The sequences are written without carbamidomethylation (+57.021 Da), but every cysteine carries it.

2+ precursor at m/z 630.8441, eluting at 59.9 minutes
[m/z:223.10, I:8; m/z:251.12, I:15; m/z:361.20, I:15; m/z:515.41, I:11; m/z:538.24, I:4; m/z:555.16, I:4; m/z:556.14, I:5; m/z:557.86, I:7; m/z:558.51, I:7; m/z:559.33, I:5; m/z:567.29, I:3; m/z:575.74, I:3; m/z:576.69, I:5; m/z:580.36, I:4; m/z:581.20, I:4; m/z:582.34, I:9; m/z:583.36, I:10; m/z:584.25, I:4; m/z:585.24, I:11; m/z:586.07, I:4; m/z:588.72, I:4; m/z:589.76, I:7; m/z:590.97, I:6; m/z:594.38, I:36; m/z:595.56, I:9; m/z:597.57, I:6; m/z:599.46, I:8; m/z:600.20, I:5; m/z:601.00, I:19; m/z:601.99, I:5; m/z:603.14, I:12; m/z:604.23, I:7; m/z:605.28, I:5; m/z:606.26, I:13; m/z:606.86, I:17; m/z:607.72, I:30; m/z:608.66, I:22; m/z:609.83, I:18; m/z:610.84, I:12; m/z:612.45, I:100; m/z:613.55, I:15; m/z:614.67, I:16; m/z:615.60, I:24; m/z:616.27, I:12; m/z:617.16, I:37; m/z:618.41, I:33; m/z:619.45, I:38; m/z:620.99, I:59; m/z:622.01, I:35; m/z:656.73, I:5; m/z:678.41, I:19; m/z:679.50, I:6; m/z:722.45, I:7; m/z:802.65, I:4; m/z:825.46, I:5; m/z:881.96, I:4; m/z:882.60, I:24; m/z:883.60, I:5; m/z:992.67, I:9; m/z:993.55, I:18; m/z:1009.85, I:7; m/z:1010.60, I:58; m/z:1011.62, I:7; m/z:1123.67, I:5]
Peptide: HIQGFPTLGER(+6)
Match confidence: very strong
Modified residues: a heavy SILAC label on R11; Formula: C50[13C]6H87N17O16; Precursor error: +1.5 ppm; Share of listed intensity explained: 22%; Backbone bonds with an ion: 5 of 10; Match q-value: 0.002; Species: Saccharomyces cerevisiae
Peak labels: 223.10 a2, 251.12 b2, 361.20 b3-H2O, 583.36 b5, 584.25 b5 isotope, 678.41 y6, 679.50 y6 isotope, 825.46 y7, 882.60 y8, 883.60 y8 isotope, 992.67 y9-H2O, 993.55 y9-NH3, 1010.60 y9, 1011.62 y9 isotope, 1123.67 y10

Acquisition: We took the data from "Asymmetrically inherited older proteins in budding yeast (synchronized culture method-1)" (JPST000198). The sample comes from Saccharomyces cerevisiae. Alpha-factor G1 arrest, one synchronized cycle with stable isotope amino acid pulse labelling of new proteins, separation of mother and daughter cells, protein fractionation into up to 24 fractions, LC-MS/MS on LTQ Orbitrap. The enzyme used for digestion was trypsin. Which instrument? LTQ Orbitrap. Fragment masses are of low resolution, good to about 0.5 m/z.